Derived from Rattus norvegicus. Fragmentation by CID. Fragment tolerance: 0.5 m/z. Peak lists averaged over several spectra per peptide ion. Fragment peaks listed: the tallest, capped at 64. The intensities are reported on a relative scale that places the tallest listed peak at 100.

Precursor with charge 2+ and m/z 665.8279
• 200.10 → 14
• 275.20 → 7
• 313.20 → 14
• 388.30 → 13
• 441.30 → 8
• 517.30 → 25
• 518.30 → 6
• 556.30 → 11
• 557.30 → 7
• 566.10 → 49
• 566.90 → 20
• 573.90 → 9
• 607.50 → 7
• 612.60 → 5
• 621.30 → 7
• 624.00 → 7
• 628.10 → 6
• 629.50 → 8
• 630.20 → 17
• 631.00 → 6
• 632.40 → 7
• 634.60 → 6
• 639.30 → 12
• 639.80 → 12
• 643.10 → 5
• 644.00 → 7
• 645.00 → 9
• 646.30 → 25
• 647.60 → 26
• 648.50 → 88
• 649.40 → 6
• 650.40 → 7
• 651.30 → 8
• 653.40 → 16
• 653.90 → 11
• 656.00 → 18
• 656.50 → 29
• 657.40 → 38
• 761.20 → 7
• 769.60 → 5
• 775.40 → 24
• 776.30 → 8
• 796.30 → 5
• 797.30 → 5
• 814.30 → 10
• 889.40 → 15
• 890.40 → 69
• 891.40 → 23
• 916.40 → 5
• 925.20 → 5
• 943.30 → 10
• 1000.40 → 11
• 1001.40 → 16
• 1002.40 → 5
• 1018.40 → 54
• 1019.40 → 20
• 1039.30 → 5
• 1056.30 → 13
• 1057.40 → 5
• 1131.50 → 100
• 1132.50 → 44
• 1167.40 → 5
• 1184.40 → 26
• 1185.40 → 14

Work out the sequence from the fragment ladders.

The uncharged mass of the precursor at m/z 665.8279 (2+) is 1329.641 Da.

In the y series, reading runs from the C-terminus and begins at water plus a proton (19.018):
y2 275.20: +256.18 = tentatively K/Q + K/Q
y4 517.30: +242.10 = tentatively E + L/I, or K/Q + N, order unknown
y5 646.30: +129.00 = E
y6 775.40: +129.10 = E
y7 890.40: +115.00 = D
y8 1018.40: +128.00 = K/Q
y9 1131.50: +113.10 = L/I
From: last y ion; to: whole peptide (MH+); difference: 199.15 = tentatively A + K/Q, order unknown

b ladder (N-terminus first), start = proton (1.007):
b2 200.10: +199.09 = tentatively A + K/Q, order unknown
b3 313.20: +113.10 = L/I
b4 441.30: +128.10 = K/Q
b5 556.30: +115.00 = D
b7 814.30: +258.00 = tentatively E + E
b8 943.30: +129.00 = E
b10 1184.40: +241.10 = tentatively K/Q + L/I, order unknown
Mass difference, last b ion to MH+ minus H2O: 128.24 = K/Q

Between the cleavages of b 943.30 and y 275.20, by the precursor mass: 113.16 = L/I
Between the cleavages of b 1184.40 and y 275.20, by the precursor mass: 127.94 = K/Q

Putting the steps together: [199.09]L(K/Q)DEEEL(K/Q)(K/Q). This is not a full sequence. Each L may be isoleucine.

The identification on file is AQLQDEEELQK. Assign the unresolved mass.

199.09 Da is AQ, whose residues add up to 199.096.
Its calculated mass is 1329.641 Da, and the precursor gives 1329.641.

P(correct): 99%
Assigned peaks: 200.10 (b2), 275.20 (y2), 313.20 (b3), 388.30 (y3 or y6++), 441.30 (b4), 517.30 (y4), 518.30 (y4 M+1), 556.30 (b5), 566.10 (y9++), 621.30 (y10-H2O++), 646.30 (y5), 775.40 (y6), 776.30 (y6 M+1), 796.30 (b7-H2O), 797.30 (b7-NH3), 814.30 (b7), 890.40 (y7), 891.40 (y7 M+1), 943.30 (b8), 1000.40 (y8-H2O), 1001.40 (y8-NH3), 1002.40 (y8-NH3 M+1), 1018.40 (y8), 1019.40 (y8 M+1), 1131.50 (y9), 1132.50 (y9 M+1), 1184.40 (b10), 1185.40 (b10 M+1)